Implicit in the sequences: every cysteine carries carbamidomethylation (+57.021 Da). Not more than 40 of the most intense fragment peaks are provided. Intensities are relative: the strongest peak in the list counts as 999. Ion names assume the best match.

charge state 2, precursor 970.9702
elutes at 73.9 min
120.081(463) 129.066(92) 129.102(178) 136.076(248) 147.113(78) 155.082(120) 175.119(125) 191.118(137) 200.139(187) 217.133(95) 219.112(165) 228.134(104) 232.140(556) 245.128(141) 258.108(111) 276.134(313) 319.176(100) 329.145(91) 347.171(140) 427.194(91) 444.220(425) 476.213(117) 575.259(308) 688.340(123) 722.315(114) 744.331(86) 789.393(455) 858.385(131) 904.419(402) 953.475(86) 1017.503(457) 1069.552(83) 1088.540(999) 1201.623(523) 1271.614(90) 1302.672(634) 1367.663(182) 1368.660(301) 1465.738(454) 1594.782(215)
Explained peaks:
1088.54	y10
1302.67	y12
232.14	y2
1201.62	y11
120.08	imm(F)
1017.50	y9
789.39	y7
1465.74	y13
444.22	y4
904.42	y8
276.13	b3
575.26	y5
136.08	imm(Y)
1594.78	b15
219.11	b2
347.17	b4
191.12	a2
175.12	y1
688.34	y6
476.21	b5
722.32	b7-H2O
258.11	int. GAE
319.18	a4
129.07	int. AG
427.19	y4-NH3
329.15	int. AGAE
Match: FAGAEYTIALDTIMPDGR
How sure: 0.99
Mods: none
Molecular formula: C86H133N21O28S
Calculated mass: 1939.9350 Da
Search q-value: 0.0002

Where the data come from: Experimental condition: organism: Metallosphaera javensis and Candidatus Micrarchaeota ARM-1; material: whole cells; treatment: co-culture with symbiont ARM-1. Cleavage enzyme: trypsin. Fragmentation was carried out by HCD, with Orbitrap Exploris 480 as the instrument.